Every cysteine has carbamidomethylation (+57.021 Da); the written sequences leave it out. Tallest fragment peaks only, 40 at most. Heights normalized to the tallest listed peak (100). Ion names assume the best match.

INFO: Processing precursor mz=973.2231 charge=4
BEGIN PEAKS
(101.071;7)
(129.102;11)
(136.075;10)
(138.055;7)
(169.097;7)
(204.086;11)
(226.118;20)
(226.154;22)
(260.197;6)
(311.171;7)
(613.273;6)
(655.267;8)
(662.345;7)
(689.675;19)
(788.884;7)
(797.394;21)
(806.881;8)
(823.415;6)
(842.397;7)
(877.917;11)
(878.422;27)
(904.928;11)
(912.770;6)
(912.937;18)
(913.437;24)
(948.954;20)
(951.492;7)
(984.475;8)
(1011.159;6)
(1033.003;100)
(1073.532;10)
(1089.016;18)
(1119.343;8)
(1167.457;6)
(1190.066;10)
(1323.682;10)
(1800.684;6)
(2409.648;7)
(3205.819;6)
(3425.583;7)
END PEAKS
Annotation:
- 260.197: y2
- 1323.682: y12
- 662.345: y12++
- 806.881: y14++
- 842.397: y15++
- 877.917: y16++
- 913.437: y17++
- 948.954: y18++
- 984.475: y19++
- 1033.003: y20++
- 912.937: b18++
- 129.102: y1-H2O
- 904.928: y17-NH3++
- 655.267: b7-NH3
- 169.097: int(PA)
- 226.118: int(PQ)
- 226.154: int(PK)
- 311.171: int(PAAA)
- 101.071: imm. Q
- 878.422: y16++ M+1
Likeliest peptide: GSSPQNTTTPKPSVEGQQPAAAAACEPVDHAQSESILK as its M+1 isotope
ID confidence: 0.60
Neutral mass: 3888.863 Da (M+1 peak)

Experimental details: Sample species: Homo sapiens. Protease for the digest: trypsin. Fragmentation type: HCD.